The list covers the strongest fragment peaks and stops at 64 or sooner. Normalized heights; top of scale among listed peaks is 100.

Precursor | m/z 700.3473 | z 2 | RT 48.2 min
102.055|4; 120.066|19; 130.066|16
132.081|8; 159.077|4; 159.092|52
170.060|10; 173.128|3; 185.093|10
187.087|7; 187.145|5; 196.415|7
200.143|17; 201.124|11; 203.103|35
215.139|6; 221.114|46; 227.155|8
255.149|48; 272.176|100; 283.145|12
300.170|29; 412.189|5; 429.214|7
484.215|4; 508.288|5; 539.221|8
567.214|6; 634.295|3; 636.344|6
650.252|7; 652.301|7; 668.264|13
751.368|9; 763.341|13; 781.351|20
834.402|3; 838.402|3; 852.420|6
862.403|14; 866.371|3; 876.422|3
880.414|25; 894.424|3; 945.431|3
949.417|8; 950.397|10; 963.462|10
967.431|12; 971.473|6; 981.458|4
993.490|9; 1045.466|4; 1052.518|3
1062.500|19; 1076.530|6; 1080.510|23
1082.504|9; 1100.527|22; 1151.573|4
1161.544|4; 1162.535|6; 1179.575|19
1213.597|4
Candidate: WLEDQGHTLVTT
Reliability: 99%
Elemental formula: C62H94N16O21 | Calculated mass: 1398.6779 Da | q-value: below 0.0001 | Organism: Sordaria macrospora | Termini: one end was not made by the enzyme
Ion assignments: y1-H2O (102.055); y1 (120.066); immonium W (159.092); internal VT-CO (173.128); internal TL-CO (187.145); internal VT (201.124); y2-H2O (203.103); internal TL (215.139); y2 (221.114); a2 (272.176); b2 (300.170); b3 (429.214); b8++ (484.215); b7 (866.371); b8-H2O (949.417); b8-NH3 (950.397); b8 (967.431); y9 (971.473); a9 (1052.518); b9-H2O (1062.500); b9 (1080.510); y10-H2O (1082.504); y10 (1100.527); b10-NH3 (1162.535); b10 (1179.575); y11 (1213.597)

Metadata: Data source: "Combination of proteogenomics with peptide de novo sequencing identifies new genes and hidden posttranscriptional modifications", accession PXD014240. Source organism: Sordaria macrospora. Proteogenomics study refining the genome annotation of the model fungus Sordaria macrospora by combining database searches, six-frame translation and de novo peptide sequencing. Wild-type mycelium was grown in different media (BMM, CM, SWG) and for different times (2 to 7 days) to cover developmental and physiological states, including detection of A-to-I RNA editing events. Sample details: strain: R19027 (wild type); genotype: wild type; genome: PRJNA391581; material: mycelium; time: 7 days; medium: BMM liquid medium; method: trypsin digestion, pH 8. Digestion enzyme: trypsin.